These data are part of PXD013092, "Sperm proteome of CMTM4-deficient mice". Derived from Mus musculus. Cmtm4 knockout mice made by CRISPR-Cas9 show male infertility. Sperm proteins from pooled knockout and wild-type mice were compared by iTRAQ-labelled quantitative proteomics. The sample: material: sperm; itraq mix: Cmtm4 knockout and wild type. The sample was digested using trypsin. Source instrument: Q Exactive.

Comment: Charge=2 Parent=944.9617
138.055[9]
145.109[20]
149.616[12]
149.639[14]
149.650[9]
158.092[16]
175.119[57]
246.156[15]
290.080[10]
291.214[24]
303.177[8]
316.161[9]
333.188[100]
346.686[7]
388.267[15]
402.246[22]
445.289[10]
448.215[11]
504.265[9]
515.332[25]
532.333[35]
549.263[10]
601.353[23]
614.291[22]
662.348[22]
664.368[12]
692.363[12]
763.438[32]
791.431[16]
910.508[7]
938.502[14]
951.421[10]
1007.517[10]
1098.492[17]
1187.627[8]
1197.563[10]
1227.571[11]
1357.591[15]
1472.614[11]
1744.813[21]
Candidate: (+144.10)-K(+144.10)DC(+57.02)VFC(+57.02)ELTDSAR (very strong, 99%)
PTMs: an iTRAQ 4-plex tag on the N-terminus, an iTRAQ 4-plex tag on K1, carbamidomethylation on C3 and carbamidomethylation on C6; Elemental formula: C73[13C]6H129N21[15N]2O26S2; Theoretical neutral mass: 1887.9063 Da; Precursor error: +1.4 ppm; Bonds covered: 11 of 12; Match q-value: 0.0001; Protein match: Sperm acrosome membrane-associated protein 4 (Spaca4, Q80ZQ0); Taxon: Mus musculus
What each peak is: 145.11 -> cleaved tag, 158.09 -> y1-NH3, 175.12 -> y1, 246.16 -> y2, 290.08 -> C(+57.02)E internal, 316.16 -> y3-NH3, 333.19 -> y3, 448.22 -> y4, 532.33 -> b2, 549.26 -> y5, 614.29 -> b7²⁺, 662.35 -> y6, 664.37 -> a3, 692.36 -> b3, 763.44 -> a4, 791.43 -> b4, 910.51 -> a5, 938.50 -> b5, 951.42 -> y8, 1098.49 -> y9, 1197.56 -> y10, 1227.57 -> b7, 1357.59 -> y11, 1472.61 -> y12